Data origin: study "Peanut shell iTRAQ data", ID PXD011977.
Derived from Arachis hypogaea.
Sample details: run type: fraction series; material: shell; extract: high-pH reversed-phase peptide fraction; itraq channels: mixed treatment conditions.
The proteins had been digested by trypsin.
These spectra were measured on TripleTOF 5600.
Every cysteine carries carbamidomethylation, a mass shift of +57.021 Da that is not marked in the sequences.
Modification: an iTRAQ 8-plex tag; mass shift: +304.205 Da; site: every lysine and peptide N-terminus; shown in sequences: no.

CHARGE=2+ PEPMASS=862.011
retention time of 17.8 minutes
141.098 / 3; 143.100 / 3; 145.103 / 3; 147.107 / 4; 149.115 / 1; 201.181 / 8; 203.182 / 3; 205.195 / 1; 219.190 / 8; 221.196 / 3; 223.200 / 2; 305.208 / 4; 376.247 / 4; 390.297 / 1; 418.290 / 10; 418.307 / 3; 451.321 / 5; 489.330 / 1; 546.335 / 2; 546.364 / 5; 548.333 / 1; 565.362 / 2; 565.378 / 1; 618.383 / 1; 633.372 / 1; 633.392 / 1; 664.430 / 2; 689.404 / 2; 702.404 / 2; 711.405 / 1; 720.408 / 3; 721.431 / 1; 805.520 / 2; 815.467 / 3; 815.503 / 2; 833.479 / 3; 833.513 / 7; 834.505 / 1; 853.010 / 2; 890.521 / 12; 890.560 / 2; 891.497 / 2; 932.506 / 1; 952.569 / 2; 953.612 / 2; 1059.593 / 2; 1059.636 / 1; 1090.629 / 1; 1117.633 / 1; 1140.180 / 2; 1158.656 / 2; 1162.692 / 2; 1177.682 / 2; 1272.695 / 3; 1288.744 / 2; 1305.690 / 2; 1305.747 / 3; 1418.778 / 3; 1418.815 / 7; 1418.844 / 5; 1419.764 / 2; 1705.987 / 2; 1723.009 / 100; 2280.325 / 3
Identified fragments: 390.297 -> a1, 418.290 -> b1, 451.321 -> y1, 546.364 -> b2, 548.333 -> y2-NH3, 565.362 -> y2, 633.392 -> b3, 664.430 -> y3, 702.404 -> b4-H2O, 720.408 -> b4, 815.503 -> b5-H2O, 833.513 -> b5, 853.010 -> prec-H2O^2, 890.521 -> y5, 1059.593 -> b7, 1090.629 -> y7, 1158.656 -> b8, 1177.682 -> y8, 1272.695 -> b9, 1305.747 -> y9
Best hit: LQSSLPEVNK
Confidence in the match: 99%
Cleavages seen: 8 of 9; Protein: phosphoglucomutase (alpha-D-glucose-1,6-bisphosphate-dependent) (Ahy_A05g022320, A0A444Z2W0); Location: 467-476; Precursor neutral mass: 1722.007 Da